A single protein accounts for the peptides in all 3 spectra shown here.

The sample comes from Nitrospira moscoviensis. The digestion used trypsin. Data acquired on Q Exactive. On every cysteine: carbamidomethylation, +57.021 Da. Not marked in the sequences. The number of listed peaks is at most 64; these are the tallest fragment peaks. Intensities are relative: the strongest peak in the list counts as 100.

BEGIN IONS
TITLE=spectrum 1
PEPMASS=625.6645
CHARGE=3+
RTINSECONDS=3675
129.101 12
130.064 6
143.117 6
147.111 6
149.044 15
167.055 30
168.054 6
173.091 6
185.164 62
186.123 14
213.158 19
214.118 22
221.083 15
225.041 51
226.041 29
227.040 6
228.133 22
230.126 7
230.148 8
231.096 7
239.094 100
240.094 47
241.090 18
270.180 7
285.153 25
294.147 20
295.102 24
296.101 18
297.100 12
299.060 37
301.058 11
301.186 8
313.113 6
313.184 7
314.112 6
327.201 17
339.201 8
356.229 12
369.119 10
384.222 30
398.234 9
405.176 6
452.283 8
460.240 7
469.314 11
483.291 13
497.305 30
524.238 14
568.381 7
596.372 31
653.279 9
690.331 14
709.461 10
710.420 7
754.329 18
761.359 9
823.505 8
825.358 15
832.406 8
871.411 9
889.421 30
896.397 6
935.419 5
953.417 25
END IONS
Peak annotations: y1-H2O (129.101); y1 (147.111); a2 (185.164); b2 (213.158); internal-VGG (214.118); internal-GVA (228.133); y2-CH4SO (230.148); b3 (270.180); internal-GGVA (285.153); y2 (294.147); internal-VGGV (313.184); b4 (327.201); internal-INVG (384.222); y3-H2O (405.176); y4-CH4SO (460.240); a6 (469.314); b6 (497.305); y4 (524.238); a7 (568.381); b7 (596.372); y5 (653.279); y6-CH4SO (690.331); b8 (709.461); y6 (754.329); y7-CH4SO (761.359); b9 (823.505); y7 (825.358); y8-CH4SO (832.406); y9-CH4SO (889.421); y8 (896.397); y9-H2O (935.419); y9 (953.417)
Top hit: IVGGVAVINVGAATETEM(+15.99)K
Probability: 0.99

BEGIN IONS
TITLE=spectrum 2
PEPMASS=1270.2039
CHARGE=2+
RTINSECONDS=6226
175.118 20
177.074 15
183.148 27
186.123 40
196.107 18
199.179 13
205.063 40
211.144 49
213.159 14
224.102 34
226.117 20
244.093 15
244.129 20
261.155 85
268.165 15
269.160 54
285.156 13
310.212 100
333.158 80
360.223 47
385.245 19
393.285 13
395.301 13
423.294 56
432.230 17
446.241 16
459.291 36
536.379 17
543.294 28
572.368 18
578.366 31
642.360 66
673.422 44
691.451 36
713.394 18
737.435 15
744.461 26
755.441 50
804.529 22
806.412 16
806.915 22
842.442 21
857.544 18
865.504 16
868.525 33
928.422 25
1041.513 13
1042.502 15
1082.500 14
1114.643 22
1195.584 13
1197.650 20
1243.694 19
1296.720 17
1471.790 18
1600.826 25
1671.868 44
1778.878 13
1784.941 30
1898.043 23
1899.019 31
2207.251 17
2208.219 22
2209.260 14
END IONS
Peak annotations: internal-PL-CO (183.148); internal-GK (186.123); b2 (205.063); internal-PL (211.144); internal-LV (213.159); y2-NH3 (244.129); y2 (261.155); b3-CH4SO (269.160); internal-PLV (310.212); b3 (333.158); y3 (360.223); internal-ATLV (385.245); internal-PLVI (423.294); y4 (459.291); internal-PLVII (536.379); b5 (543.294); y5 (572.368); b6-CH4SO (578.366); b6 (642.360); y6 (673.422); b7-CH4SO (691.451); b13^2 (713.394); b7-H2O (737.435); y7 (744.461); b7 (755.441); b8-CH4SO (804.529); b15^2 (806.412); b15^2 M+1 (806.915); y8 (857.544); b8 (868.525); y11 (1114.643); b11 (1197.650); y12 (1243.694); b12 (1296.720); y14 (1471.790); y15 (1600.826); y16 (1671.868); y17 (1784.941); y18 (1898.043); y21 (2207.251)
Top hit: M(+15.99)GKPLVIIAEEVEGEALATLVVNK
Probability: 0.99

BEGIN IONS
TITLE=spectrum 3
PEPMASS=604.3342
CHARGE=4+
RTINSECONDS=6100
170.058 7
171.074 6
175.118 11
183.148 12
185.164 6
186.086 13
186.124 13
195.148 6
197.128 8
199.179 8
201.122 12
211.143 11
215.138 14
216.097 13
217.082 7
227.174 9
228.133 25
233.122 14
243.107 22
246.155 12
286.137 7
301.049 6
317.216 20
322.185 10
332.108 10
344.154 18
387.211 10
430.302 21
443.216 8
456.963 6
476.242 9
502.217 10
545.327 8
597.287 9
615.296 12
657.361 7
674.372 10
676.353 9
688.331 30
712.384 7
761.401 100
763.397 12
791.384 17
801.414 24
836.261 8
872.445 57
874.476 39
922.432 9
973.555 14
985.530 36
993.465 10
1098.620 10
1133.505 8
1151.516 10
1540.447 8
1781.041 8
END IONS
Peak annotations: internal-GQ (186.086); internal-LT-H2O (197.128); internal-IL-CO (199.179); internal-IS (201.122); internal-LT (215.138); internal-TGG (216.097); internal-SE (217.082); internal-IL (227.174); internal-QV (228.133); internal-GGQ (243.107); internal-DLG (286.137); y3 (317.216); internal-SED (332.108); internal-TGGQ (344.154); y4 (430.302); y5 (545.327); b13^2 (657.361); y6 (674.372); b6 (688.331); b14-H2O^2 (712.384); y7 (761.401); b7 (801.414); b8 (872.445); y8 (874.476); y9 (973.555); b9 (985.530); b10 (1098.620)
Top hit: KAMLEDIAILTGGQVISEDLGIK
Probability: 0.99

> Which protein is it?
Chaperonin GroEL (groEL, A0A0K2G9S5).

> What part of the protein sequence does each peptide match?
MGKPLVIIAEEVEGEALATLVVNK (242-265), KAMLEDIAILTGGQVISEDLGIK (285-307), IVGGVAVINVGAATETEMK (371-389).

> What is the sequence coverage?
They account for 66 of the protein's 545 residues (12%).